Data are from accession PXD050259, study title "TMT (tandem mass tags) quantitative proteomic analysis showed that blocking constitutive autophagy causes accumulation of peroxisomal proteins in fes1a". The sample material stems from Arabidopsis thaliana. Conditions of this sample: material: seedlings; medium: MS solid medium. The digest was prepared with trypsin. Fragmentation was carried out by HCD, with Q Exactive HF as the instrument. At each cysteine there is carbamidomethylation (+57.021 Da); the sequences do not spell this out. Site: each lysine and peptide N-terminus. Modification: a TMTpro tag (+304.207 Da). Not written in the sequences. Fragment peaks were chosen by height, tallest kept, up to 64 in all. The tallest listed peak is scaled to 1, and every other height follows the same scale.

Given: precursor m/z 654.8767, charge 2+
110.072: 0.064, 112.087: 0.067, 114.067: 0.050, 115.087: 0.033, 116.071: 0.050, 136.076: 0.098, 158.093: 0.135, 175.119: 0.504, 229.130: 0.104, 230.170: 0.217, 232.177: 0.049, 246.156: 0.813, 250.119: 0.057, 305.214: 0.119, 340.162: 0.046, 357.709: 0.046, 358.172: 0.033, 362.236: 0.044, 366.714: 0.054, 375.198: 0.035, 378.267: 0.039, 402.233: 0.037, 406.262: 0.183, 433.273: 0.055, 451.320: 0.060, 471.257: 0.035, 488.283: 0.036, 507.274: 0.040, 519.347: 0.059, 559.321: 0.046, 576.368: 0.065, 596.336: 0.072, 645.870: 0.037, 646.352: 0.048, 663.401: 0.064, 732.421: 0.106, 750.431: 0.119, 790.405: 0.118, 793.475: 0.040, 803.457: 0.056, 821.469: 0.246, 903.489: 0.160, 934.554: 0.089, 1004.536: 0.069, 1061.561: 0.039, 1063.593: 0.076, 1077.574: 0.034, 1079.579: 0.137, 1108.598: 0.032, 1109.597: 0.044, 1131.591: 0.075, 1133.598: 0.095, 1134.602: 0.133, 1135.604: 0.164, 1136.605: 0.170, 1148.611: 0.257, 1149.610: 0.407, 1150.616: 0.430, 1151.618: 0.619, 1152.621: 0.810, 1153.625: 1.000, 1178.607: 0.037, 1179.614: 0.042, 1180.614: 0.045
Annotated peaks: 175.119 (y1), 246.156 (y2), 375.198 (y3), 488.283 (y4), 559.321 (y5), 646.352 (y6), 790.405 (y8), 903.489 (y9), 406.262 (b1), 519.347 (b2), 576.368 (b3), 663.401 (b4), 750.431 (b5), 821.469 (b6), 934.554 (b7), 1063.593 (b8), 158.093 (y1-NH3), 229.130 (y2-NH3), 358.172 (y3-NH3), 471.257 (y4-NH3), 732.421 (b5-H2O), 803.457 (b6-H2O), 378.267 (a1), 793.475 (a6), 645.870 (prec-H2O^2), 112.087 (imm(R-NH3)), 305.214 (tag ion)
Putative peptide: TLGSSALEAR (prob. 0.99)
Mods: only the fixed ones | Formula: C49[13C]7H98N14[15N]2O19 | Error: +1.4 ppm | Order taken from the database: none